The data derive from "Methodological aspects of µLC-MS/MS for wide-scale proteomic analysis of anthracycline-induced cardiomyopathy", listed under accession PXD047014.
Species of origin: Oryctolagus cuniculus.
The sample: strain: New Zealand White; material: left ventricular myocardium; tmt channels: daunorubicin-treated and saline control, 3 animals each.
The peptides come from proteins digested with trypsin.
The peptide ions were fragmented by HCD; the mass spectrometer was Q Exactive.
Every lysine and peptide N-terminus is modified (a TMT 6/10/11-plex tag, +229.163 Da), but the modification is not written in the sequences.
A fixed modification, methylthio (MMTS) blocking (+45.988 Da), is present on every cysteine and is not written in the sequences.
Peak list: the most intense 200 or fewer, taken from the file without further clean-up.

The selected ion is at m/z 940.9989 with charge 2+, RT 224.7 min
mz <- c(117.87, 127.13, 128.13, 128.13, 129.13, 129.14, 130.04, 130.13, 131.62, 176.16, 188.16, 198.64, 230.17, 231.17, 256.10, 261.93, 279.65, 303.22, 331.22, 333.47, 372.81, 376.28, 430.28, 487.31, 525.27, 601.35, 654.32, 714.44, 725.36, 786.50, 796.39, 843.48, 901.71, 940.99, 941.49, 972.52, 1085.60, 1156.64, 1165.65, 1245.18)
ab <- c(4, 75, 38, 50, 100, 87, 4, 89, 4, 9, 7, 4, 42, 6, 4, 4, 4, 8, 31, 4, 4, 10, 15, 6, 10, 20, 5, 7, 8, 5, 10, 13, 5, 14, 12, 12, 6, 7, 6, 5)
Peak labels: 376.28 -> y1 +K; 525.27 -> y2 +C; 654.32 -> y3 +E; 725.36 -> y4 +A; 796.39 -> y5 +A; 331.22 -> b1 +T; 430.28 -> b2 +V; 487.31 -> b3 +G; 601.35 -> b4 +N; 714.44 -> b5 +I; 843.48 -> b6 +E; 972.52 -> b7 +E; 1085.60 -> b8 +L; 1156.64 -> b9 +A; 303.22 -> a1; 940.99 -> prec 2+; 230.17 -> cleaved tag; 127.13 -> tag reporter; 128.13 -> tag reporter; 128.13 -> tag reporter; 129.13 -> tag reporter; 129.14 -> tag reporter; 130.13 -> tag reporter; 231.17 -> cleaved tag iso1; 941.49 -> prec 2+ iso1
Rank 1: TVGNIEELAAECK (0.99)
Calculated monoisotopic mass: 1879.9789 Da
Precursor error: +2.3 ppm
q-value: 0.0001
Protein match: Dehydrogenase/reductase SDR family member 11 (DHRS11, A0A2Z6DUF7)
Residues: 44-56
Observed mass: 1879.983 Da
Residues the ladder does not order: none